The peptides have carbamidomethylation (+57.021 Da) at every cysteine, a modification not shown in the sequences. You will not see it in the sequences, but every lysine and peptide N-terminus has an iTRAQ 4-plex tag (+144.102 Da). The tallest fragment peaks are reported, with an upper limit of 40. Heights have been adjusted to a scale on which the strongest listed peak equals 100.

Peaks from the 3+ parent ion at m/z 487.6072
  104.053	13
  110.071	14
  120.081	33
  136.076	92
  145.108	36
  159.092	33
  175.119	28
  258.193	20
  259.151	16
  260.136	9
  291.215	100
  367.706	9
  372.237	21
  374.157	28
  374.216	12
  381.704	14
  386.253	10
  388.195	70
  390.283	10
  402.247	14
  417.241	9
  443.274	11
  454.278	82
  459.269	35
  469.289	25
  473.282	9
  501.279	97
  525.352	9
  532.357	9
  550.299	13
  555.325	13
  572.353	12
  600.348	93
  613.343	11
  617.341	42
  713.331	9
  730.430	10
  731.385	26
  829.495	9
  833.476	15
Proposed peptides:
  NLEVMLYYK: 0.99
Chemical formula: C63[13C]6H109N13[15N]2O17S; Share of listed intensity explained: 58%; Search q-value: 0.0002; Organism: Mus musculus; Precursor neutral mass: 1459.800 Da
Peak labels: imm. M = 104.053; imm. Y = 136.076; cleaved tag = 145.108; b(1) = 259.151; y(1) = 291.215; b(2) = 372.237; y(2) = 454.278; a(3) = 473.282; b(3) = 501.279; a(4) = 572.353; b(4) = 600.348; y(3) = 617.341; y(4) = 730.430; b(5) = 731.385

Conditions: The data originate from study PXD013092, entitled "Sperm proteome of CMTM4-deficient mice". The sample is from Mus musculus. The sample: material: sperm; itraq mix: Cmtm4 knockout and wild type. The digest was prepared with trypsin. Tandem mass spectra were obtained on Q Exactive.